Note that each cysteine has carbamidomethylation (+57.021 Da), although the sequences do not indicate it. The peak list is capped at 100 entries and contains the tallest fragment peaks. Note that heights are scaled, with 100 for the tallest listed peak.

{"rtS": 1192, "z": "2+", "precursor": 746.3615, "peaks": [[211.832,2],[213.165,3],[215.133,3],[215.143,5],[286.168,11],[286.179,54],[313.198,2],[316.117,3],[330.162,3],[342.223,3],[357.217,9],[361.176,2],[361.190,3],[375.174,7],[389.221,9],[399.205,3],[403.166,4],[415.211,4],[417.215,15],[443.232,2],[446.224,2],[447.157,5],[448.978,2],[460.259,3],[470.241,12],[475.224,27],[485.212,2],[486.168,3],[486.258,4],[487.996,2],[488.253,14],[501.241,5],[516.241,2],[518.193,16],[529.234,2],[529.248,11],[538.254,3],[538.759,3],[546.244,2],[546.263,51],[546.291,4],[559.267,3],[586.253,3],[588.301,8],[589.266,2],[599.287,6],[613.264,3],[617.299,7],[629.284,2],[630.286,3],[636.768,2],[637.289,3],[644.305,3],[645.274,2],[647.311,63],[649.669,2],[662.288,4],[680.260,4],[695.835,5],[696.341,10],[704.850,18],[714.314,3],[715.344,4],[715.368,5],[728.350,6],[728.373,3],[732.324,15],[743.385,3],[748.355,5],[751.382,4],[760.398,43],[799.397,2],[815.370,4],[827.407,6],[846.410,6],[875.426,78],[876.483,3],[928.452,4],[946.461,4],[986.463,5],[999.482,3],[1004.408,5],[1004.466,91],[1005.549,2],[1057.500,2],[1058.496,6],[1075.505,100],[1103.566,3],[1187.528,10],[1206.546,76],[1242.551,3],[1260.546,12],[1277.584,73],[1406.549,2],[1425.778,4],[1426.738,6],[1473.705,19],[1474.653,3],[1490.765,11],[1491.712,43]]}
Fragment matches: 361.176 [y3 +GER], 475.224 [y4 +N], 546.263 [y5 +A], 647.311 [y6 +T], 760.398 [y7 +L], 875.426 [y8 +D], 1004.466 [y9 +E], 1075.505 [y10 +A], 538.254 [y10(2+)], 1206.546 [y11 +M], 1277.584 [y12 +A], 695.835 [y13(2+) +L], 215.143 [b2 +TL], 286.179 [b3 +A], 417.215 [b4 +M], 488.253 [b5 +A], 617.299 [b6 +E], 732.324 [b7 +D], 946.461 [b9 +LT], 529.234 [y5-17], 630.286 [y6-17], 986.463 [y9-18], 1057.500 [y10-18], 1058.496 [y10-17], 529.248 [y10-18(2+)], 1260.546 [y12-17], 399.205 [b4-18], 470.241 [b5-18], 599.287 [b6-18], 714.314 [b7-18], 827.407 [b8-18], 928.452 [b9-18], 999.482 [b10-18], 389.221 [a4], 460.259 [a5], 1491.712 [prec], 316.117 [internal AED], 403.166 [internal AMAE], 447.157 [internal MAED], 538.759 [y10(2+) 13C]
Suggested sequence: TLAMAEDLTANGER - secure
Intensity explained: 76%
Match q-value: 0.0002
Order not shown by the fragments: G12-R14

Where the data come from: Cleavage enzyme: trypsin. The instrument used was timsTOF Pro.